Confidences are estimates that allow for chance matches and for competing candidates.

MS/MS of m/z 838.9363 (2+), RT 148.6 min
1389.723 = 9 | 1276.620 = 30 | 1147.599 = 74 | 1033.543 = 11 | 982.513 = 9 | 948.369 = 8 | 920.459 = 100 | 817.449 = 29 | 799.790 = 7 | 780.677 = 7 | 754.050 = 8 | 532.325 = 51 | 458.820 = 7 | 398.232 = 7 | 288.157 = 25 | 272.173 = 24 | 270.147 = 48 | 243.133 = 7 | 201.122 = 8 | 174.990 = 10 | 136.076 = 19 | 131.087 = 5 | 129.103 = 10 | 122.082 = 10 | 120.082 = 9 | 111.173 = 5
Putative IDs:
  SSLLENICGLDFLPR (confident)
Formula: C74H121N19O23S
Mass error: -1.4 ppm
Matched intensity: 79%
Bond coverage: 8 of 14
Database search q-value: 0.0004
Precursor neutral mass: 1675.858 Da
Fragment assignments:
y2	272.173
y4	532.325
y7	817.449
y8	920.459
y9	1033.543
y10	1147.599
y11	1276.620
y12	1389.723
b3	288.157
b3-H2O	270.147
int(SL)	201.122
int(LE)	243.133
Imm-F	120.082

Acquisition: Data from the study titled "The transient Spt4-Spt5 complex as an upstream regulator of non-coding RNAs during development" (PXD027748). The sample was taken from Paramecium tetraurelia. Experimental condition: material: whole-cell extract; time: beginning of sexual cycle (meiosis); medium: WGP medium, then starved; extract: anti-FLAG immunoprecipitate. The proteins underwent trypsin digestion. Instrument: Q Exactive.